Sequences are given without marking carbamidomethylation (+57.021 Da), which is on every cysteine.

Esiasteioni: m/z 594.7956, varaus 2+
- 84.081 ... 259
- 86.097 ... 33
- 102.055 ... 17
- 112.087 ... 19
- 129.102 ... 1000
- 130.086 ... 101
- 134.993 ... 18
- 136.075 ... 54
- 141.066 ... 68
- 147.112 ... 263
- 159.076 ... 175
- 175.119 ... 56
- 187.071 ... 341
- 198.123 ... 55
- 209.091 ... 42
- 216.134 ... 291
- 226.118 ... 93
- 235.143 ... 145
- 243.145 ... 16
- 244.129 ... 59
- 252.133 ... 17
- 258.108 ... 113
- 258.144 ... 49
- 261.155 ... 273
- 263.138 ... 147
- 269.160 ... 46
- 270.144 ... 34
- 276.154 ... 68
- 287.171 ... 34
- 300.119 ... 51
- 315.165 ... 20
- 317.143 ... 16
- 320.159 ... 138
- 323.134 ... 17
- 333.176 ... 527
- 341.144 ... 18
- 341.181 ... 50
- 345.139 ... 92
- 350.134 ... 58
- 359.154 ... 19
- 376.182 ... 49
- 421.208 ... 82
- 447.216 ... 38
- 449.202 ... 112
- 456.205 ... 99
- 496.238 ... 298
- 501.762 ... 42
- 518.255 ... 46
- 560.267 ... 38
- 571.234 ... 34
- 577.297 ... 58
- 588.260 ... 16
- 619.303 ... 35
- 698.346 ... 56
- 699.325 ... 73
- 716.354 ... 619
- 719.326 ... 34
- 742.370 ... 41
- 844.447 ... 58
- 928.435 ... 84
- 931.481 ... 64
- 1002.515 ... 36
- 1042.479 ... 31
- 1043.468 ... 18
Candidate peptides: {"GEASKPTAADNK": 0.99}
Modified residues: none; Calculated mass: 1187.5782 Da; Precursor error: -1.3 ppm; Measured neutral mass: 1187.577 Da
Peak identities:
- 84.081 ... 259 (imm. K-NH3)
- 86.097 ... 33 (?)
- 102.055 ... 17 (imm. E)
- 112.087 ... 19 (?)
- 129.102 ... 1000 (y1-H2O)
- 130.086 ... 101 (y1-NH3)
- 134.993 ... 18 (?)
- 136.075 ... 54 (?)
- 141.066 ... 68 (?)
- 147.112 ... 263 (y1)
- 159.076 ... 175 (a2)
- 175.119 ... 56 (?)
- 187.071 ... 341 (b2)
- 198.123 ... 55 (internal SK-H2O)
- 209.091 ... 42 (?)
- 216.134 ... 291 (internal SK)
- 226.118 ... 93 (?)
- 235.143 ... 145 (?)
- 243.145 ... 16 (y2-H2O)
- 244.129 ... 59 (y2-NH3)
- 252.133 ... 17 (internal PTA-H2O)
- 258.108 ... 113 (b3)
- 258.144 ... 49 (?)
- 261.155 ... 273 (y2)
- 263.138 ... 147 (?)
- 269.160 ... 46 (internal ASK-H2O)
- 270.144 ... 34 (internal PTA)
- 276.154 ... 68 (?)
- 287.171 ... 34 (internal ASK)
- 300.119 ... 51 (?)
- 315.165 ... 20 (?)
- 317.143 ... 16 (a4)
- 320.159 ... 138 (?)
- 323.134 ... 17 (?)
- 333.176 ... 527 (?)
- 341.144 ... 18 (?)
- 341.181 ... 50 (internal PTAA)
- 345.139 ... 92 (b4)
- 350.134 ... 58 (?)
- 359.154 ... 19 (y3-NH3)
- 376.182 ... 49 (y3)
- 421.208 ... 82 (?)
- 447.216 ... 38 (y4)
- 449.202 ... 112 (?)
- 456.205 ... 99 (b5-NH3)
- 496.238 ... 298 (?)
- 501.762 ... 42 (y10++)
- 518.255 ... 46 (y5)
- 560.267 ... 38 (?)
- 571.234 ... 34 (?)
- 577.297 ... 58 (?)
- 588.260 ... 16 (?)
- 619.303 ... 35 (y6)
- 698.346 ... 56 (y7-H2O)
- 699.325 ... 73 (y7-NH3)
- 716.354 ... 619 (y7)
- 719.326 ... 34 (?)
- 742.370 ... 41 (b8)
- 844.447 ... 58 (y8)
- 928.435 ... 84 (b10)
- 931.481 ... 64 (y9)
- 1002.515 ... 36 (y10)
- 1042.479 ... 31 (b11)
- 1043.468 ... 18 (?)

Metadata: Species listed for the study: Macaca mulatta and Rattus norvegicus. Experimental condition: material: dorsolateral prefrontal cortex; time: 28.6 years of age; age group: aged; extract: heat-stable fraction, total lysate (unenriched). The protease here was trypsin. Measurements were performed with Q Exactive as the instrument.